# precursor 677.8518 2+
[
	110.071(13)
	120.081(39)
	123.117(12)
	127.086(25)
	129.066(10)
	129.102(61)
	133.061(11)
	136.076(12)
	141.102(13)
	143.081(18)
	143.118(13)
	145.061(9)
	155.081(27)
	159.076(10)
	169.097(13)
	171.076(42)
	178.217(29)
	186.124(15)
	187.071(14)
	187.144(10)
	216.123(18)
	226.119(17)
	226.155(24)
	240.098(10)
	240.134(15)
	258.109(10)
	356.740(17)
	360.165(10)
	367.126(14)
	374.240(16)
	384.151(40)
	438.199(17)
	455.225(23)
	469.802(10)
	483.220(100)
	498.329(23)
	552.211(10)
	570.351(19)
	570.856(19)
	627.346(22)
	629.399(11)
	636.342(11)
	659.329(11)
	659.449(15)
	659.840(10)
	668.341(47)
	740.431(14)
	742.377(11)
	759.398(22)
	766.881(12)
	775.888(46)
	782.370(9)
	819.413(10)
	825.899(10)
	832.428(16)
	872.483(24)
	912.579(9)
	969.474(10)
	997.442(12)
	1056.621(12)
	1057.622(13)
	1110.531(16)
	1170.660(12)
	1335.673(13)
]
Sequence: (pyro)-QSANVLGEAQKLN (prob. 99%)
Mods: cyclisation to pyroglutamate on the N-terminus; Formula: C57H95N17O21; Error: +0.2 ppm; Cleavages seen: 6 of 12; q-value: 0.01; Protein's organism: Staphylococcus aureus; Residues whose order the peaks leave open: Q1-N4, G7-E8, A9-Q10, K11-L12
Matched peaks:
[
	110.071(13) [?]
	120.081(39) [?]
	123.117(12) [?]
	127.086(25) [?]
	129.066(10) [?]
	129.102(61) [?]
	133.061(11) [y1]
	136.076(12) [?]
	141.102(13) [?]
	143.081(18) [?]
	143.118(13) [?]
	145.061(9) [?]
	155.081(27) [?]
	159.076(10) [?]
	169.097(13) [?]
	171.076(42) [a2]
	178.217(29) [?]
	186.124(15) [?]
	187.071(14) [?]
	187.144(10) [?]
	216.123(18) [?]
	226.119(17) [?]
	226.155(24) [?]
	240.098(10) [GEA-H2O internal]
	240.134(15) [?]
	258.109(10) [GEA internal]
	356.740(17) [?]
	360.165(10) [?]
	367.126(14) [b4-NH3]
	374.240(16) [y3]
	384.151(40) [b4]
	438.199(17) [?]
	455.225(23) [a5]
	469.802(10) [?]
	483.220(100) [b5]
	498.329(23) [?]
	552.211(10) [?]
	570.351(19) [?]
	570.856(19) [?]
	627.346(22) [?]
	629.399(11) [?]
	636.342(11) [?]
	659.329(11) [?]
	659.449(15) [?]
	659.840(10) [?]
	668.341(47) [?]
	740.431(14) [?]
	742.377(11) [y7-NH3]
	759.398(22) [y7]
	766.881(12) [?]
	775.888(46) [?]
	782.370(9) [b8]
	819.413(10) [?]
	825.899(10) [?]
	832.428(16) [?]
	872.483(24) [y8]
	912.579(9) [?]
	969.474(10) [?]
	997.442(12) [?]
	1056.621(12) [?]
	1057.622(13) [?]
	1110.531(16) [?]
	1170.660(12) [?]
	1335.673(13) [?]
]

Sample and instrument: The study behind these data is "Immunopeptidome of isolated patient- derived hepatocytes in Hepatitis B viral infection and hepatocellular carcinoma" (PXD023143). The sample comes from Homo sapiens. The study maps HLA class I peptides presented by primary hepatocytes isolated from liver tissue of patients with HBV infection and/or hepatocellular carcinoma, to find HBV-derived and tumour-associated antigen peptides for immunotherapy. Hepatocytes from tumour-free and tumour tissues were isolated without perfusion, HLA-I complexes were immunoprecipitated, and the eluted peptides were identified by LC-MS/MS. Conditions of this sample: extract: HLA-I bound peptides (immunoprecipitation). No protease step here; the peptides were measured undigested. How were the spectra acquired? On Orbitrap Fusion Lumos, using HCD.